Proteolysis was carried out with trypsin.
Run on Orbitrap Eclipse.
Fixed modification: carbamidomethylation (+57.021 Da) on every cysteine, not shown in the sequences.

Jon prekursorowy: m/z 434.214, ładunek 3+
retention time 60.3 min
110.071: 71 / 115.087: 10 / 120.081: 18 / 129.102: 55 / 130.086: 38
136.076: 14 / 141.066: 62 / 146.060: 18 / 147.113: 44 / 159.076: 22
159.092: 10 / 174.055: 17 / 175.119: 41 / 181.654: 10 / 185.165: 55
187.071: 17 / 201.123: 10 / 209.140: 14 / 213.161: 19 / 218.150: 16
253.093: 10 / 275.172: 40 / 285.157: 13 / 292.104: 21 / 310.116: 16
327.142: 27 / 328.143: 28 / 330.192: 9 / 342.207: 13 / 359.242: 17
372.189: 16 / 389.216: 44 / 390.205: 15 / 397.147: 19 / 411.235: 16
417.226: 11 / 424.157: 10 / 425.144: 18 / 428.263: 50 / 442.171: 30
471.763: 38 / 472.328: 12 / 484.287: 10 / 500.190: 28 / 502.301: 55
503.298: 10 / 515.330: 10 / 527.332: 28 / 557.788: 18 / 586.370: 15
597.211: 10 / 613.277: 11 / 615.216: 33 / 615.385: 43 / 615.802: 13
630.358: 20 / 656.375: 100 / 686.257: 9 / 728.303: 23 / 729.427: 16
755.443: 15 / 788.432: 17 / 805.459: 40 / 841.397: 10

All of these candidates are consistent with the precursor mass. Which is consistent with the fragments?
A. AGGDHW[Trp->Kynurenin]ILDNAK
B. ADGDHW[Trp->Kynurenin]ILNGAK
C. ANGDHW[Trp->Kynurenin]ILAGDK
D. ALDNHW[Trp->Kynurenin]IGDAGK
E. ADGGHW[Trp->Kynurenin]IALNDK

Answer: B, ADGDHW[Trp->Kynurenin]ILNGAK. Matched b and y ion counts: 2 for A, 11 for B, 2 for C, 3 for D and 3 for E.

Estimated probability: 0.90
Fragment ions: y1 = 147.113, y2 = 218.150, y3 = 275.172, y4 = 389.216, y5 = 502.301, y6 = 615.385, y7 = 805.459, y8^2 = 471.763, y10^2 = 557.788, b2 = 187.071, b6 = 686.257, y1-18 = 129.102, y1-17 = 130.086, y2-17 = 201.123, y4-17 = 372.189, y7-17 = 788.432, a2 = 159.076, LNG internal = 285.157, GDH internal = 310.116, DGDH internal = 425.144, GDHW[Trp->Kynurenin] internal = 500.190, immonium H = 110.071, immonium W = 159.092